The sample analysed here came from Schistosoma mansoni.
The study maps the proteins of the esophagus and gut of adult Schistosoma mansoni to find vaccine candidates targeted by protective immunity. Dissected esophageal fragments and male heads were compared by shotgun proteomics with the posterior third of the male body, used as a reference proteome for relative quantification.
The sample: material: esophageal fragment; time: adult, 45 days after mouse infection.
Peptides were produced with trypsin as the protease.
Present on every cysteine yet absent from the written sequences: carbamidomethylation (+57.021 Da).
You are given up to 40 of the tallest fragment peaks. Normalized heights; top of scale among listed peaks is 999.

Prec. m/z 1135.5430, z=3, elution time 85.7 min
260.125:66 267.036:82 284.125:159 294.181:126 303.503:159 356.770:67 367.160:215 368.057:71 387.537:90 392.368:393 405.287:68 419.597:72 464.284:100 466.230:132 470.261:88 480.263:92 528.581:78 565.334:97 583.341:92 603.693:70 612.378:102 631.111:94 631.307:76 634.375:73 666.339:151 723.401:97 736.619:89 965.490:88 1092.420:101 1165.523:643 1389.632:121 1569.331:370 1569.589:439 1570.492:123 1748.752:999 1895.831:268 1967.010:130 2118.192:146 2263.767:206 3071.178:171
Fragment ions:
294.181	y2 +FK
480.263	y3 +W
666.339	y4 +W
1165.523	y9
1389.632	y11 +SH
1748.752	y14 +PDF
1895.831	y15 +F
260.125	b3 +TGT
470.261	b5 +PI
583.341	b6 +L
565.334	b6-H2O
723.401	b8-H2O
284.125	int(PGE)
631.307	int(PGETVF)
Putative peptide: TGTPILGTVWPGETVFPDFSHPSAEDWWFK (very likely)
Precursor error: -3.5 ppm
Explained intensity: 45%
Backbone bonds with an ion: 10 of 29
Observed mass: 3403.607 Da
Order not fixed by the main ion series: T1-T3, P4-I5, G7-V15, P17-F19, S20-H21, P22-D26, F29-K30